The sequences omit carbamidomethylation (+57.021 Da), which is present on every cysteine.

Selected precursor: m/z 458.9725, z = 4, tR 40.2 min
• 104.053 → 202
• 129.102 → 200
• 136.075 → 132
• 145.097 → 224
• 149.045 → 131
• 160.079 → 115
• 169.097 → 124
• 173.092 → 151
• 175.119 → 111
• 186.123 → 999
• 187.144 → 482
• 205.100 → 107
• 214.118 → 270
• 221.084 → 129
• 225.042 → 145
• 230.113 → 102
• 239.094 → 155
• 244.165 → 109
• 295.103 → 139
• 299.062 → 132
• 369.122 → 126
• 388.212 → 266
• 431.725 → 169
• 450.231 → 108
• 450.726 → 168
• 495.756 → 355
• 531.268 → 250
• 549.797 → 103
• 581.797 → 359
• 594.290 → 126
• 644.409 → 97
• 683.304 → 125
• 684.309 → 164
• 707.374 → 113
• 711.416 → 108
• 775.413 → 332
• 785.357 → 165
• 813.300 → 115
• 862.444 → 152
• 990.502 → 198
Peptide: TIDSHQDTEVLM(+15.99)DGKK (0.60)
Ions assigned: Imm-M (104.053) | y1-H2O (129.102) | a2 (187.144) | y5 (594.290) | y6 (707.374)

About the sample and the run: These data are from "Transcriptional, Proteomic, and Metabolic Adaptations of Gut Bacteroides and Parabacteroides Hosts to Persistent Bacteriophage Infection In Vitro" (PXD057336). Proteins were digested with trypsin. Acquired on Orbitrap Exploris 480 with HCD.